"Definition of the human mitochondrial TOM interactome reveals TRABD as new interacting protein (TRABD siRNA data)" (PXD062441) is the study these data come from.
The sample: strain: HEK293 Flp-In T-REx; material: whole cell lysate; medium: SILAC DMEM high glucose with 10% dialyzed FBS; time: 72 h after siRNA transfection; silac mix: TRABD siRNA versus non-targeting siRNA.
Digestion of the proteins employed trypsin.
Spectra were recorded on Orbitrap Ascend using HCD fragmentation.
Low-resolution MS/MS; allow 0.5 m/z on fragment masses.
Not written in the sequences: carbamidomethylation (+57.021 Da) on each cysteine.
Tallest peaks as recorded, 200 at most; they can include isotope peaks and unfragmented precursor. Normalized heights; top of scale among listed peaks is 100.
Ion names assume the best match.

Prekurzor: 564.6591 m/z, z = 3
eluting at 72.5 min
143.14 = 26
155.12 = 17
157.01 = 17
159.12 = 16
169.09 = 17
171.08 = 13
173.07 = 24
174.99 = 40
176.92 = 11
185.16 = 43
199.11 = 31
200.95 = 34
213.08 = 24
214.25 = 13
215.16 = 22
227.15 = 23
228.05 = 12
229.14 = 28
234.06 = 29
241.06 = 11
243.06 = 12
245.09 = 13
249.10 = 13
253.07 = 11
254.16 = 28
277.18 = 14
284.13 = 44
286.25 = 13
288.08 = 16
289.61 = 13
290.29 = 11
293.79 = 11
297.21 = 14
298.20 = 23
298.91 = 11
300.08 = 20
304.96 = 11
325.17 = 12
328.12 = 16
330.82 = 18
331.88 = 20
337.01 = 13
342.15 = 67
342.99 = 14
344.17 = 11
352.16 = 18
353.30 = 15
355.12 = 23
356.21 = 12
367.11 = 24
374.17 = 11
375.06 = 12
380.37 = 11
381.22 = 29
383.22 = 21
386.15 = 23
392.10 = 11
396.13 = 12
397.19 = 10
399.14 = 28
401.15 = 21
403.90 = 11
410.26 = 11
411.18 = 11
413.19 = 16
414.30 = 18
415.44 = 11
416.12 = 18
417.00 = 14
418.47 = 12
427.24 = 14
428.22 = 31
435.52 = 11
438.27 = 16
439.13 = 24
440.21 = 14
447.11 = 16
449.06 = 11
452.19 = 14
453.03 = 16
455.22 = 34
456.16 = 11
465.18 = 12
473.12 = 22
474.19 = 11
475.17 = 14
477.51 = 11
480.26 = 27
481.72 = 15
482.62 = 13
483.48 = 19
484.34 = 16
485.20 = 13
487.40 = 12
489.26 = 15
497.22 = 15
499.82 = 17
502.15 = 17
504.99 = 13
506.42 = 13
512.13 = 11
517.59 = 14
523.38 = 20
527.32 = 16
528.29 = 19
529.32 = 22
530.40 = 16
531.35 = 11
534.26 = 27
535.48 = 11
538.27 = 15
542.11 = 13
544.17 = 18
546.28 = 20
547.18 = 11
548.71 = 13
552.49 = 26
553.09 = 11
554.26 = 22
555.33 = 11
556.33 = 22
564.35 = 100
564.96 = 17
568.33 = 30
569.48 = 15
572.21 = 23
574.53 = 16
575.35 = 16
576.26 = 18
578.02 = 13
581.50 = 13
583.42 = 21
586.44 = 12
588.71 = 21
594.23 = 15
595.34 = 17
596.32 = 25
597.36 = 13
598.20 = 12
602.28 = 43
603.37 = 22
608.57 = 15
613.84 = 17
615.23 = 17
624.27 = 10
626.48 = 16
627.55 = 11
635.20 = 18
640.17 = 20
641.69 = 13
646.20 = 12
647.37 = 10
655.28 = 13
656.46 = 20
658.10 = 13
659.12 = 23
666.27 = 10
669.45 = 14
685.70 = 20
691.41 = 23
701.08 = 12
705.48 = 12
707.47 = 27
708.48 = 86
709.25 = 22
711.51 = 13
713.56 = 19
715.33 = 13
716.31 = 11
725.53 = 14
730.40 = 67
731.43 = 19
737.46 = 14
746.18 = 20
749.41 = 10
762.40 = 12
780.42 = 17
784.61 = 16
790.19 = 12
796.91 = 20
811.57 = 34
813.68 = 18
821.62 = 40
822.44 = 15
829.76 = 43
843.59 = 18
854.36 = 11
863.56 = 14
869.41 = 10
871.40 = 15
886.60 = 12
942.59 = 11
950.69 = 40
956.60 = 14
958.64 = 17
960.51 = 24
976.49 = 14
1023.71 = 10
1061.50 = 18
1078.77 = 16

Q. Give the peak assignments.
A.
mz,ion
155.12,y1 +K(+8.01)
254.16,y2 +V
367.11,y3 +L
480.26,y4 +L
595.34,y5 +D
708.48,y6 +L
821.62,y7 +L
950.69,y8 +E
200.95,b2 +EA
300.08,b3 +V
399.14,b4 +V
871.40,b8
381.22,b4-H2O
822.44,y7 13C

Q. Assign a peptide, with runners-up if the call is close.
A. EAVVNTQELLDLLVK(+8.01) (firm)